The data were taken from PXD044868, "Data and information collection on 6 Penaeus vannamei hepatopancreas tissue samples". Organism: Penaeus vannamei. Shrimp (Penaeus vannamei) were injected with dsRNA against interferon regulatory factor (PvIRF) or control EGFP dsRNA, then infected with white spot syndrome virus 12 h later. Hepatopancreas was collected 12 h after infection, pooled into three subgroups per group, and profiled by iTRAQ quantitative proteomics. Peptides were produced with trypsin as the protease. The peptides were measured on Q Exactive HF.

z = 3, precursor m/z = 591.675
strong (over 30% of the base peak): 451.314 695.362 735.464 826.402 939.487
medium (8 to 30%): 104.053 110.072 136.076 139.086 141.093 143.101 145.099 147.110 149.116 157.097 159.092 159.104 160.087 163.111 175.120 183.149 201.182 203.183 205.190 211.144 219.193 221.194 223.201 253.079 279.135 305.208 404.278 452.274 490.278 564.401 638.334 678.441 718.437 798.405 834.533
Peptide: (+304.21)-FADGMLVGNLK(+304.21)
Assignment confidence: 99%
Modified residues: an iTRAQ 8-plex tag on the N-terminus and an iTRAQ 8-plex tag on K11
Share of listed intensity explained: 58%
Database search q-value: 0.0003
Protein's organism: Penaeus vannamei
Order not shown by the fragments: A2-D3
Fragment assignments:
104.053	immonium M
157.097	int VG
305.208	tag ion
451.314	y1
452.274	b1
564.401	y2
638.334	b3
678.441	y3
695.362	b4
718.437	y4-NH3
735.464	y4
798.405	a5
826.402	b5
834.533	y5
939.487	b6